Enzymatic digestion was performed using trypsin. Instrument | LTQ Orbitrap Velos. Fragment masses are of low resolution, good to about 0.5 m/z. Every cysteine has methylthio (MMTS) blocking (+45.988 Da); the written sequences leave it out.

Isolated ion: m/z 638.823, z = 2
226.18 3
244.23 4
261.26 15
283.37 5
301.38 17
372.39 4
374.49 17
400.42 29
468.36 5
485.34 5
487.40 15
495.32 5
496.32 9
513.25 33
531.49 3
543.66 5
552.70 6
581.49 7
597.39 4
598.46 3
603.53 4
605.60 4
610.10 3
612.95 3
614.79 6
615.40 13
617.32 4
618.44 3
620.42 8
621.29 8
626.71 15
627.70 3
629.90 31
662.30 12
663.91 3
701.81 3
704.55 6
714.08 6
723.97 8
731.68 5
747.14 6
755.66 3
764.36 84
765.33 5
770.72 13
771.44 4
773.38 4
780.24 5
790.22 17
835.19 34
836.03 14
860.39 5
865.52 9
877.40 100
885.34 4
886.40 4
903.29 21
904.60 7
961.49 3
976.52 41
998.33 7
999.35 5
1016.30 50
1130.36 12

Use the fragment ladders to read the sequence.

Precursor record: m/z 638.823 | charge 2+ | neutral mass 1275.631 Da.

Reading from the C-terminal end, the y series starts at water plus a proton (19.018):
y2 261.26: +242.24 = perhaps E + L/I, or K/Q + N (order unknown)
y4 487.40: +226.14 = perhaps E + P, or L/I + L/I (order unknown)
y5 615.40: +128.00 = K/Q
y6 764.36: +148.96 = C(+45.99)
y7 877.40: +113.04 = L/I
y8 976.52: +99.12 = V
Whole peptide (MH+) minus the last y ion: 300.12 = perhaps H + Y, or N + W (order unknown)

b series, read from the N-terminus, starting from a proton (1.007):
b? 301.38: +300.37 = perhaps H + Y, or N + W (order unknown)
b? 400.42: +99.04 = V
b? 513.25: +112.83 = L/I
b? 662.30: +149.05 = C(+45.99)
b? 790.22: +127.92 = K/Q
b? 903.29: +113.07 = L/I
b? 1016.30: +113.01 = L/I
b? 1130.36: +114.06 = N
Mass difference, last b ion to MH+ minus H2O: 128.27 = K/Q

So far the sequence reads <gap 300.37>VLC(K/Q)LLN(K/Q), with masses in place of the unread parts. Mass does not tell L from I, so L stands for either.

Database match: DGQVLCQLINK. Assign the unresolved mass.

300.37: DGQ, 300.107 by calculation
Whole peptide: calculated 1275.632 Da, measured 1275.631.

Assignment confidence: confident, 99%
Marked peaks: 877.40 (y7), 764.36 (y6), 1016.30 (b9), 976.52 (y8), 513.25 (b5), 629.90 (prec-H2O++), 400.42 (b4), 903.29 (b8), 301.38 (b3), 790.22 (b7), 261.26 (y2), 487.40 (y4), 615.40 (y5), 1130.36 (b10), 662.30 (b6), 496.32 (b5-NH3), 998.33 (b9-H2O), 581.49 (y10++), 765.33 (y6 M+1), 495.32 (b5-H2O), 860.39 (y7-NH3), 886.40 (b8-NH3), 885.34 (b8-H2O), 773.38 (b7-NH3), 597.39 (y5-H2O)